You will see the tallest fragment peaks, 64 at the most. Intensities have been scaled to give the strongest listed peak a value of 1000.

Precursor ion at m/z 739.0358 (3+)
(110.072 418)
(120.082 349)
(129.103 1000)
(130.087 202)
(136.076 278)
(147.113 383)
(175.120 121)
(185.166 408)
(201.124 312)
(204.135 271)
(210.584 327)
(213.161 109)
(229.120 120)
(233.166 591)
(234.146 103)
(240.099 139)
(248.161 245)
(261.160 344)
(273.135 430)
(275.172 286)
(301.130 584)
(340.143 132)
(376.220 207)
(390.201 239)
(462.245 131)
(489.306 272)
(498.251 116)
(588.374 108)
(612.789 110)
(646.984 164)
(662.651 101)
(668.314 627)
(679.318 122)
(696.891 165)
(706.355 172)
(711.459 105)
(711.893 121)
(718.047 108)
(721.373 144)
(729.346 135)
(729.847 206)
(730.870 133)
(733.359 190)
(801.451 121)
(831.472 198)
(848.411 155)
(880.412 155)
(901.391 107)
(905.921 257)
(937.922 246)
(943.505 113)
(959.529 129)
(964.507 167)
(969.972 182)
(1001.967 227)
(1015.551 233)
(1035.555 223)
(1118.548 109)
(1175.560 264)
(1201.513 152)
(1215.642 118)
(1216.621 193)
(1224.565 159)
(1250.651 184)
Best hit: VIKDFM[Oxidation]IQGGDFTRGDGTGGK
Reliability: secure
Close rivals: none
Modified residues: oxidation on M6
Explained intensity: 39%
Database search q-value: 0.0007
Marked peaks:
  120.082 imm. F
  129.103 y(1)-H2O
  130.087 y(1)-NH3
  147.113 y(1)
  185.166 a(2)
  204.135 y(2)
  213.161 b(2)
  261.160 y(3)
  462.245 int FTRG
  498.251 y(10)^2+
  612.789 y(13)^2+
  668.314 y(19)^3+
  733.359 y(15)^2+
  848.411 y(17)-CH4SO^2+
  880.412 y(17)^2+
  905.921 y(18)-CH4SO^2+
  937.922 y(18)^2+
  969.972 y(19)-CH4SO^2+
  1001.967 y(19)^2+
  1224.565 y(13)

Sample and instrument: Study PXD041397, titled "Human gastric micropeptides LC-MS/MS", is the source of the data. The sample analysed here came from Homo sapiens. The peptides result from digestion with trypsin. The instrument in this experiment was Orbitrap Fusion Lumos.